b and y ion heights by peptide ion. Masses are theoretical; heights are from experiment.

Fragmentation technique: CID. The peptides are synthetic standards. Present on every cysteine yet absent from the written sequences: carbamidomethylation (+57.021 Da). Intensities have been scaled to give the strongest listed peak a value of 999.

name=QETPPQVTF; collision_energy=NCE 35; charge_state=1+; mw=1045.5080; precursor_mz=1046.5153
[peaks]
• 456.21=2 <b4>
• 494.26=4 <y4>
• 553.26=37 <b5>
• 591.31=35 <y5>
• 681.32=27 <b6>
• 688.37=999 <y6>
• 780.39=299 <b7>
• 789.41=349 <y7>
• 881.44=184 <b8>
• 918.46=3 <y8>

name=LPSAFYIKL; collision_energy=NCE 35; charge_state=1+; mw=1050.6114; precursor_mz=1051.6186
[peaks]
• 298.18=1 <b3>
• 369.21=15 <b4>
• 373.28=21 <y3>
• 516.28=93 <b5>
• 536.34=94 <y4>
• 679.34=983 <b6>
• 683.41=72 <y5>
• 754.45=89 <y6>
• 792.43=999 <b7>
• 841.48=110 <y7>
• 920.52=647 <b8>
• 938.53=159 <y8>

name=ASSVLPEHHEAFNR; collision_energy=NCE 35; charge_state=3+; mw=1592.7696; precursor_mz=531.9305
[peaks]
• 159.08=16 <b2>
• 175.12=1 <y1>
• 246.11=4 <b3>
• 254.14=9 <y4(2+)>
• 289.16=3 <y2>
• 318.66=3 <y5(2+)>
• 345.18=23 <b4>
• 387.19=22 <y6(2+)>
• 436.23=6 <y3>
• 455.72=50 <y7(2+)>
• 458.26=51 <b5>
• 479.74=316 <b9(2+)>
• 507.27=20 <y4>
• 520.24=756 <y8(2+)>
• 544.26=6 <b10(2+)>
• 555.31=1 <b6>
• 568.77=999 <y9(2+)>
• 579.78=8 <b11(2+)>
• 625.31=676 <y10(2+)>
• 636.31=17 <y5>
• 653.31=4 <b12(2+)>
• 674.84=184 <y11(2+)>
• 684.36=3 <b7>
• 710.34=5 <b13(2+)>
• 718.36=424 <y12(2+)>
• 761.87=52 <y13(2+)>
• 773.37=11 <y6>
• 821.42=2 <b8>
• 910.43=3 <y7>
• 958.47=1 <b9>
• 1039.47=1 <y8>
• 1136.52=3 <y9>

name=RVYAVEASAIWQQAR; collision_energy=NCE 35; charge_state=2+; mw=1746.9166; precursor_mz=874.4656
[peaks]
• 246.16=5 <y2>
• 256.18=10 <b2>
• 374.21=44 <y3>
• 395.22=11 <b7(2+)>
• 419.24=22 <b3>
• 436.74=2 <y7(2+)>
• 438.73=13 <b8(2+)>
• 474.25=48 <b9(2+)>
• 480.26=26 <y8(2+)>
• 490.28=71 <b4>
• 502.27=51 <y4>
• 515.78=3 <y9(2+)>
• 580.30=6 <y10(2+)>
• 589.35=157 <b5>
• 623.83=68 <b11(2+)>
• 629.83=20 <y11(2+)>
• 665.35=11 <y12(2+)>
• 687.86=22 <b12(2+)>
• 688.35=219 <y5>
• 718.39=724 <b6>
• 751.89=48 <b13(2+)>
• 787.41=58 <b14(2+)>
• 789.43=156 <b7>
• 796.41=21 <y14(2+)>
• 801.44=172 <y6>
• 876.46=16 <b8>
• 947.49=285 <b9>
• 959.51=197 <y8>
• 1030.54=999 <y9>
• 1060.58=708 <b10>
• 1159.59=281 <y10>
• 1246.66=351 <b11>
• 1258.65=198 <y11>
• 1329.69=163 <y12>
• 1374.72=241 <b12>
• 1492.75=259 <y13>
• 1502.78=105 <b13>
• 1573.81=277 <b14>
• 1591.82=278 <y14>

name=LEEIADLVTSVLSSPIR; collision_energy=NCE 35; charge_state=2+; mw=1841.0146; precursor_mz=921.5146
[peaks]
• 288.20=2 <y2>
• 372.18=48 <b3>
• 385.26=215 <y3>
• 472.29=355 <y4>
• 480.28=10 <y9(2+)>
• 485.26=31 <b4>
• 556.30=37 <b5>
• 559.32=530 <y5>
• 586.36=6 <y11(2+)>
• 643.87=23 <y12(2+)>
• 671.32=125 <b6>
• 672.40=999 <y6>
• 679.39=8 <y13(2+)>
• 735.93=44 <y14(2+)>
• 771.47=405 <y7>
• 784.41=201 <b7>
• 800.45=79 <y15(2+)>
• 858.50=531 <y8>
• 883.48=485 <b8>
• 959.55=754 <y9>
• 984.52=297 <b9>
• 1058.62=531 <y10>
• 1071.56=104 <b10>
• 1170.63=568 <b11>
• 1171.70=283 <y11>
• 1283.71=367 <b12>
• 1286.73=192 <y12>
• 1357.77=147 <y13>
• 1370.74=334 <b13>
• 1457.77=107 <b14>
• 1470.85=41 <y14>
• 1554.83=6 <b15>
• 1599.90=45 <y15>
• 1667.91=58 <b16>

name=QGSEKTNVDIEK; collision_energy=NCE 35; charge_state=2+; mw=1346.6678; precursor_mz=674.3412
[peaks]
• 273.12=35 <b3>
• 276.16=251 <y2>
• 316.16=36 <b6(2+)>
• 359.19=53 <y6(2+)>
• 389.24=999 <y3>
• 402.16=51 <b4>
• 409.72=45 <y7(2+)>
• 422.71=60 <b8(2+)>
• 473.76=349 <y8(2+)>
• 480.23=106 <b9(2+)>
• 504.27=474 <y4>
• 536.77=186 <b10(2+)>
• 538.29=120 <y9(2+)>
• 601.29=627 <b11(2+)>
• 603.33=720 <y5>
• 631.30=269 <b6>
• 717.38=342 <y6>
• 745.35=36 <b7>
• 818.43=807 <y7>
• 844.42=150 <b8>
• 946.52=394 <y8>
• 959.44=334 <b9>
• 1072.53=106 <b10>
• 1075.56=137 <y9>
• 1162.59=8 <y10>
• 1201.57=576 <b11>
• 1219.62=120 <y11>